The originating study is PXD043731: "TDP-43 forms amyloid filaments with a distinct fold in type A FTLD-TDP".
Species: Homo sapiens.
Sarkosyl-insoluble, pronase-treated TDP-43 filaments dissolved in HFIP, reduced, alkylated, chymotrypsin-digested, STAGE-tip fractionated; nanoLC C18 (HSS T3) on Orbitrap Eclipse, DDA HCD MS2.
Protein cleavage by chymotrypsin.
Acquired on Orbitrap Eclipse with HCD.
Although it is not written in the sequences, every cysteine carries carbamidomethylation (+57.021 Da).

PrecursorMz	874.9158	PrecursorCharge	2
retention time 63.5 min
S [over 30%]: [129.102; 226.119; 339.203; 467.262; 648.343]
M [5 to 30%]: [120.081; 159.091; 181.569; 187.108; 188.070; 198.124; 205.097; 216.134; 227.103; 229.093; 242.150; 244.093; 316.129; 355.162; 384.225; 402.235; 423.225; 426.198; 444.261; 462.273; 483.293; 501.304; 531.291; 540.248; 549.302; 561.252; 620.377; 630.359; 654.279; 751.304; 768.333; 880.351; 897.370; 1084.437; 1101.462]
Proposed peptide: VSKSVFPEQANNNEW (probable, 90%)
Modified residues: none | Formula: C77H113N21O26 | Precursor mass error: +0.3 ppm | Share of listed intensity explained: 30% | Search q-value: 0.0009 | Species: Homo sapiens | Neutral mass: 1747.817 Da
Peaks accounted for: 205.097 y1, 1101.462 y9, 187.108 b2, 402.235 b4, 501.304 b5, 316.129 y2-H2O, 1084.437 y9-NH3, 384.225 b4-H2O, 483.293 b5-H2O, 630.359 b6-H2O, 355.162 int(PEQ), 426.198 int(PEQA), 462.273 int(KSVF), 120.081 imm. F, 159.091 imm. W